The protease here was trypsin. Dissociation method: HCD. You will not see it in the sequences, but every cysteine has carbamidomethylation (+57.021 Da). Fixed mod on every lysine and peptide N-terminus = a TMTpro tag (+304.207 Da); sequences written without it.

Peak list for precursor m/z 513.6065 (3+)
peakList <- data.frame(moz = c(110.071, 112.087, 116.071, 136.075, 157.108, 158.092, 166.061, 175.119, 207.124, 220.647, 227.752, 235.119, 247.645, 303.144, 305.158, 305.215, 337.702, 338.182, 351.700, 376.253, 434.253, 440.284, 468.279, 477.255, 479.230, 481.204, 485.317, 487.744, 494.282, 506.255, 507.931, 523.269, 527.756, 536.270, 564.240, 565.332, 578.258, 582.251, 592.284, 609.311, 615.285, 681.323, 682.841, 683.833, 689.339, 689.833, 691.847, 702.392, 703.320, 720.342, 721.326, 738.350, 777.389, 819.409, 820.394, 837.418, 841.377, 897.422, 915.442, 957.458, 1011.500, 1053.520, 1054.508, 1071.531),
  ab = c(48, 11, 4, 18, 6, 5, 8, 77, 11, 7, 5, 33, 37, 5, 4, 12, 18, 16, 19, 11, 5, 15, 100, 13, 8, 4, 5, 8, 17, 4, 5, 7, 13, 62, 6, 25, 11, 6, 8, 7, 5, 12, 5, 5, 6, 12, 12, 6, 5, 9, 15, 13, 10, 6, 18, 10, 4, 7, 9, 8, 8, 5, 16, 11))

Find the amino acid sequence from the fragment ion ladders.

For the precursor at m/z 513.6065 in charge state 3+, the neutral mass is 1537.798 Da.

y ions: C-terminus first, starting mass water plus a proton (19.018):
y1 175.119: +156.101 = R
y3 494.282: +319.163 = possibly R + Y (order not shown)
y4 609.311: +115.029 = D
y5 738.350: +129.039 = E
y6 837.418: +99.068 = V
y8 1071.531: +234.113 = possibly A + Y, or F + S, or H + P (order not shown)
Step from the final y ion to the whole peptide (MH+): 467.27 = Y with the terminal +304.21

b series from the N-terminal end, starting value H+ (1.007):
b1 468.279: +467.272 = Y with the terminal +304.21
b2 565.332: +97.053 = P
b3 702.392: +137.060 = H

So far the sequence reads YPHVED[319.163 Da]R, with masses in place of the unread parts.

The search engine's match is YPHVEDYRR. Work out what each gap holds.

The gap of 319.163 is YR, calculated 319.164.
Calculated mass 1537.796 Da; observed 1537.798 Da.

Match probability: 99%
Peak labels:
m/z 175.119: y1
m/z 494.282: y3
m/z 247.645: y3++
m/z 609.311: y4
m/z 305.158: y4++
m/z 738.350: y5
m/z 837.418: y6
m/z 487.744: y7++
m/z 1071.531: y8
m/z 536.270: y8++
m/z 468.279: b1
m/z 565.332: b2
m/z 702.392: b3
m/z 351.700: b3++
m/z 523.269: b6++
m/z 682.841: b8++
m/z 157.108: y1-H2O
m/z 158.092: y1-NH3
m/z 477.255: y3-NH3
m/z 592.284: y4-NH3
m/z 720.342: y5-H2O
m/z 721.326: y5-NH3
m/z 819.409: y6-H2O
m/z 820.394: y6-NH3
m/z 957.458: y7-NH3
m/z 479.230: y7-NH3++
m/z 1053.520: y8-H2O
m/z 1054.508: y8-NH3
m/z 527.756: y8-NH3++
m/z 440.284: a1
m/z 507.931: parent-NH3+++
m/z 207.124: PH-CO internal
m/z 235.119: PH internal
m/z 481.204: HVED internal
m/z 564.240: EDYR internal
m/z 578.258: PHVED internal
m/z 110.071: imm. H
m/z 112.087: imm. R-NH3
m/z 136.075: imm. Y
m/z 305.215: tag ion